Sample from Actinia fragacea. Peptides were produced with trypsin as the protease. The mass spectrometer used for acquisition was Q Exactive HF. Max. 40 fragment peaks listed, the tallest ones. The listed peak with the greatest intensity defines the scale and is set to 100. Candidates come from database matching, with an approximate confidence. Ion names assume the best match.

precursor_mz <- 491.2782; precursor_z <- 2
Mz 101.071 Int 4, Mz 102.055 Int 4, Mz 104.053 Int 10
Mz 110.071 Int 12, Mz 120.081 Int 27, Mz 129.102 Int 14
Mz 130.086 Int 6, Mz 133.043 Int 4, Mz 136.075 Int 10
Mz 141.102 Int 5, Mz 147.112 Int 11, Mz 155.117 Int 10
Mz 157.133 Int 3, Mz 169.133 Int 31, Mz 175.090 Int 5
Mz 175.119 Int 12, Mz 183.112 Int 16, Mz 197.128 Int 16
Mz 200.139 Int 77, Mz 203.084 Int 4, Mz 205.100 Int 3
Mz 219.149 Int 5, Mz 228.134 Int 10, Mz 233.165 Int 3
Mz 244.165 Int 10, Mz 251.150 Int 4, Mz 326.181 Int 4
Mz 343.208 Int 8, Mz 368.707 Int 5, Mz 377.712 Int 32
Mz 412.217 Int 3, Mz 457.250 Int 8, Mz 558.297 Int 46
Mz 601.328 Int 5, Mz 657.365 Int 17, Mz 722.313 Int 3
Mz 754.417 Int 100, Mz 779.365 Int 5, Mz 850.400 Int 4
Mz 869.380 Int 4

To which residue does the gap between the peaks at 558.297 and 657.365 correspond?
The residue matching the gap of 99.068 is valine (V), residue mass 99.068.

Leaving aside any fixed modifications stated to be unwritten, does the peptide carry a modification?
Negative.

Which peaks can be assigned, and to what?
169.133 [int PV-CO], 175.119 [y1], 197.128 [int PV], 200.139 [a2], 228.134 [b2], 326.181 [y3-NH3], 343.208 [y3], 368.707 [y7-H2O^2], 377.712 [y7^2], 412.217 [int PVTN], 457.250 [y4], 558.297 [y5], 657.365 [y6], 754.417 [y7]

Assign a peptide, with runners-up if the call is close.
NLPVTNPAR, probability 0.99

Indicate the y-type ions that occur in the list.
y1, y3, y4, y5, y6 and y7.

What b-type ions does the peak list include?
b2.